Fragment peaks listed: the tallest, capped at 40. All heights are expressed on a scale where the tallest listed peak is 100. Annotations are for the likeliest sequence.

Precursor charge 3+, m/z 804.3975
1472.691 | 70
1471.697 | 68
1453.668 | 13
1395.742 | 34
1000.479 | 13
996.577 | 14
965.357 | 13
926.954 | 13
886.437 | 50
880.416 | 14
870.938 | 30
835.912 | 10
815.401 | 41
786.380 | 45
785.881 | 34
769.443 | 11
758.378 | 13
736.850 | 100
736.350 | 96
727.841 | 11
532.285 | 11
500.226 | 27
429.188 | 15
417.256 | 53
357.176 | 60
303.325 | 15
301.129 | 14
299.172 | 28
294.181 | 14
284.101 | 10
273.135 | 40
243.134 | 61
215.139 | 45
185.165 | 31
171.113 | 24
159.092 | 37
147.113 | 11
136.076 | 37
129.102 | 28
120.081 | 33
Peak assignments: {"129.10": "y1-H2O", "147.11": "y1", "159.09": "Imm-W", "171.11": "int. AV", "215.14": "a2", "243.13": "b2", "273.14": "int. NW-CO", "299.17": "int. QAV", "301.13": "int. NW", "357.18": "b3", "417.26": "y4", "429.19": "int. NWQ", "500.23": "int. NWQA", "532.29": "y5", "727.84": "y14-NH3 2+", "736.35": "y14 2+", "736.85": "y14 2+ 13C", "758.38": "y7", "785.88": "y15 2+", "786.38": "y15 2+ 13C", "815.40": "y8", "870.94": "y17 2+", "886.44": "y9", "1000.48": "y10", "1471.70": "y14", "1472.69": "y14 13C"}
Candidate peptides:
1) IENWQAVVPSTWNAGPEDGRGK: near certain
Mods: none | Formula: C106H159N31O34 | Cleavages seen: 12 of 21 | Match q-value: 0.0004 | Protein match: Quinone-reactive Ni/Fe-hydrogenase large chain (NAMH_0575, B9L8N3) | Residues: 499-520 | Precursor neutral mass: 2410.171 Da | Stretches of unproven order: I1-E2, W4-Q5, A6-V7, P9-W12, P16-E17, G19-G21

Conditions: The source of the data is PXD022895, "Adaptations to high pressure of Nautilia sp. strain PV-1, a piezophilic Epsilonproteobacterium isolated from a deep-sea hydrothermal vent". Derived from Nautilia sp. PV-1. Recorded for this sample: strain: PV-1; material: cells; genome: NZ_CP026530. Digestion enzyme: trypsin. The mass spectrometer used for acquisition was Q Exactive HF.